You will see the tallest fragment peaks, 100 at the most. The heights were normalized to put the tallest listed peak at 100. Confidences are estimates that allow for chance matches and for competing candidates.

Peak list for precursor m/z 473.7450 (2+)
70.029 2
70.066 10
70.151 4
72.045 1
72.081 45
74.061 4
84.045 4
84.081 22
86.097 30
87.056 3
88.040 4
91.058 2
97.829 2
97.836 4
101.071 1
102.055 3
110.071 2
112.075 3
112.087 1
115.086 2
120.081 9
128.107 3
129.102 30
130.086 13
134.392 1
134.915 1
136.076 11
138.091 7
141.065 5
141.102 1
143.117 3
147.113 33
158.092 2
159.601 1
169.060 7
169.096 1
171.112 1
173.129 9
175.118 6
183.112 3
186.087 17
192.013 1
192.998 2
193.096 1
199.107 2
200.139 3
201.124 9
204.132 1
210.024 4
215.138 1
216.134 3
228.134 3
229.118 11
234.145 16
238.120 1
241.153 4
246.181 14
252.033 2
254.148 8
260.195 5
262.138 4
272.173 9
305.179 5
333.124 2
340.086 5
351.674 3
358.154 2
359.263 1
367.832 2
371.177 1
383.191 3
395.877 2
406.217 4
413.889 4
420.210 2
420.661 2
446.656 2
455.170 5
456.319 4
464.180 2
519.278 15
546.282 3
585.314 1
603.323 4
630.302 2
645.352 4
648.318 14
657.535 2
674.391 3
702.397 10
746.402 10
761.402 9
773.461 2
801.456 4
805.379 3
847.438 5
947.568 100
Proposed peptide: ANLEVDASK [99%]
Mods: none
Elemental formula: C39H67N11O16
Calculated monoisotopic mass: 945.4767 Da
Error: -1.3 ppm
Share of listed intensity explained: 42%
Bond coverage: 7 of 8
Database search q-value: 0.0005
Protein's organism: Flavobacterium johnsoniae
Measured neutral mass: 945.475 Da
Marked peaks: y1 = 147.113; y2 = 234.145; y3 = 305.179; y4 = 420.210; y5 = 519.278; y6 = 648.318; y7 = 761.402; b2 = 186.087; y1-H2O = 129.102; y1-NH3 = 130.086; y2-H2O = 216.134; b2-NH3 = 169.060; a2 = 158.092; imm(V) = 72.081; imm(E-H2O) = 84.045; imm(K-NH3) = 84.081; imm(L/I) = 86.097; imm(N) = 87.056; imm(D) = 88.040; imm(E) = 102.055

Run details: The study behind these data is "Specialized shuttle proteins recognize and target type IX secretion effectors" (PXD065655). The analysed material came from Flavobacterium johnsoniae. The study asks which PorP/SprF-like shuttle proteins recognize Type B C-terminal domains (CTDs) of type IX secretion substrates in Flavobacterium johnsoniae. Strains producing sfGFP fused to various CTDs, or periplasmic sfGFP as a control, were cross-linked and anti-GFP pull-downs were analysed by label-free quantitative proteomics, with three biological replicates each injected three times. Digestion: trypsin. The experiment used Q Exactive Plus as its mass spectrometer. Where isotope peaks gave a fragment's charge, it was converted to its singly charged m/z.